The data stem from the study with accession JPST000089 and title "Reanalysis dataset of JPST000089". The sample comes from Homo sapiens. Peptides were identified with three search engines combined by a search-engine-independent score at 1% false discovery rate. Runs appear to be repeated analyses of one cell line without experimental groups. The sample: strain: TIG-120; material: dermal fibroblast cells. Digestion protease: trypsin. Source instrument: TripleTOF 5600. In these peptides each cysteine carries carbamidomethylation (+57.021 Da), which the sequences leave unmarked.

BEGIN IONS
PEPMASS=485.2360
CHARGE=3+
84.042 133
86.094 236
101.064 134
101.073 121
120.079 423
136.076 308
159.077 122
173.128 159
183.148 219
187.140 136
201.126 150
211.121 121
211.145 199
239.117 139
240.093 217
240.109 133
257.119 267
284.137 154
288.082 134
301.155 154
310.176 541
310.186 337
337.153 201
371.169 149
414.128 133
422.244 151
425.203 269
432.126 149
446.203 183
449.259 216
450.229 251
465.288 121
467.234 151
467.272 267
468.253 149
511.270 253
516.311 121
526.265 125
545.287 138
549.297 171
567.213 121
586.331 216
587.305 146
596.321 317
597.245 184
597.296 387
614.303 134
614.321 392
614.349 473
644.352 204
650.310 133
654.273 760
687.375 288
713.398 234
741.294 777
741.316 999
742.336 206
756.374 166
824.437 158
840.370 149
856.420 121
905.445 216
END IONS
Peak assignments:
y2 +YK: 310.176
y3 +D: 425.203
y5 +GD: 597.245
y6 +G: 654.273
y7 +S: 741.294
y8 +V: 840.370
b2 +QQ: 257.119
b5 +PLF: 614.321
b6 +V: 713.398
b2-18: 239.117
b2-17: 240.093
b3-17: 337.153
b4-18: 449.259
b4-17: 450.229
b5-18: 596.321
b5-17: 597.296
a5: 586.331
int(PL-28): 183.148
int(PL): 211.145
int(GDD): 288.082
imm. L/I: 86.094
imm. F: 120.079
imm. Y: 136.076
Top candidate: QQPLFVSGGDDYK [high, 99%]
Modifications: none | Formula: C65H96N16O22 | Calculated mass: 1452.6885 Da | Intensity explained: 48% | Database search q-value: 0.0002 | Protein match: Coatomer subunit alpha (COPA, P53621) | Protein positions: 62-74 | Taxon: Homo sapiens | Precursor neutral mass: 1452.686 Da | Residues the ladder does not order: P3-F5, G9-D10, Y12-K13